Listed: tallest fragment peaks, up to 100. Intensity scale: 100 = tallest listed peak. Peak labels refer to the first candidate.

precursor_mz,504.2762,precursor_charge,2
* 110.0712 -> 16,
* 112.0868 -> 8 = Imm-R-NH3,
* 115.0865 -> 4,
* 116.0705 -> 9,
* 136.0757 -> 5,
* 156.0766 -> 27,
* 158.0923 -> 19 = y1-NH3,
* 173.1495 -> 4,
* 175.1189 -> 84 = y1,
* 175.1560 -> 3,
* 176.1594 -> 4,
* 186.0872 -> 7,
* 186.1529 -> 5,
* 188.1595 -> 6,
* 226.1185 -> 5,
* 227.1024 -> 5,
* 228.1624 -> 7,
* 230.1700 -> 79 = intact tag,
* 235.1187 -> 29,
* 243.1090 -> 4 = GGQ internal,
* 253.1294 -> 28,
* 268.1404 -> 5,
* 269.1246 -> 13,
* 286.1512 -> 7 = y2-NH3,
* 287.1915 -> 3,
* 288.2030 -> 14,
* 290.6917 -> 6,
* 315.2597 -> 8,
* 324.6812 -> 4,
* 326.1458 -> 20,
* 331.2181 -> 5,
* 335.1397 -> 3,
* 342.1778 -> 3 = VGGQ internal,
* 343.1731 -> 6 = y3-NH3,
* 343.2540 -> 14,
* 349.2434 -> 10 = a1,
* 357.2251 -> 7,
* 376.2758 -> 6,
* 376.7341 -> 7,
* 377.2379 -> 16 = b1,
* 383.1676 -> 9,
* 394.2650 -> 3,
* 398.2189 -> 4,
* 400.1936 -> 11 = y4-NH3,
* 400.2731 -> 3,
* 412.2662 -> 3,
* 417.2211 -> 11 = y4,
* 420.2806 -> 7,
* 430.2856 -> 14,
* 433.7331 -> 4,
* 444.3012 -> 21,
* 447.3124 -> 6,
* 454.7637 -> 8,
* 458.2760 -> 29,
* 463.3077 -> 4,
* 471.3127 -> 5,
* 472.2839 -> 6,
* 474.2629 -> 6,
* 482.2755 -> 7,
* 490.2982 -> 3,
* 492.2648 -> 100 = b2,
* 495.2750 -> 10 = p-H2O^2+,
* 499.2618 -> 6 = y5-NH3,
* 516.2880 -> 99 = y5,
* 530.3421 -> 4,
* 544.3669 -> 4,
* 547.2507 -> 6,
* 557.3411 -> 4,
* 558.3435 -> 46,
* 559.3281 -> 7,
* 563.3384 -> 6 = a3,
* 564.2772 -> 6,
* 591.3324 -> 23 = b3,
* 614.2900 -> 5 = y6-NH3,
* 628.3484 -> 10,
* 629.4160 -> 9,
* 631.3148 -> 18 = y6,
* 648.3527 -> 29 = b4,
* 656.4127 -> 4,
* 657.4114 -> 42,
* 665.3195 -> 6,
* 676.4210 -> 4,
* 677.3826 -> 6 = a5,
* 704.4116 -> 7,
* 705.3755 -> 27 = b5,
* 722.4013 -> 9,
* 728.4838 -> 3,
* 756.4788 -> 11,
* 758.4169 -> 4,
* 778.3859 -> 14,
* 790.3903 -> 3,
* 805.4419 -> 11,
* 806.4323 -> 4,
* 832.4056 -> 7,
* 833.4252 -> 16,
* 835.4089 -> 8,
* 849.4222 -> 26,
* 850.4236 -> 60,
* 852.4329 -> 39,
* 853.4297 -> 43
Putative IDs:
1) (tmt)-FDVGGQR | confident
Mods: a TMT 6/10/11-plex tag on the N-terminus
Calculated monoisotopic mass: 1006.5399 Da
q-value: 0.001
Stretches of unproven order: none

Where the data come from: Species listed for the study: Homo sapiens and Mus musculus. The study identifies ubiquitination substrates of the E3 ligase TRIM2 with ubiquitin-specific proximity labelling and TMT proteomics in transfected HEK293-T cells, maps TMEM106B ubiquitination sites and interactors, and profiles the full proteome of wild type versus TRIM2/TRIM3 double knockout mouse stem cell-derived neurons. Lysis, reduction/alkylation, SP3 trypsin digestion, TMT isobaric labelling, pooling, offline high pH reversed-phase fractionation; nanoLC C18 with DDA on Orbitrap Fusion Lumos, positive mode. Sample details: method: TMT isobaric labelling, high pH reversed-phase fractionation, nanoLC-MS/MS DDA; fraction: fraction 10. Proteins were cut into peptides with trypsin. Fragmentation = HCD.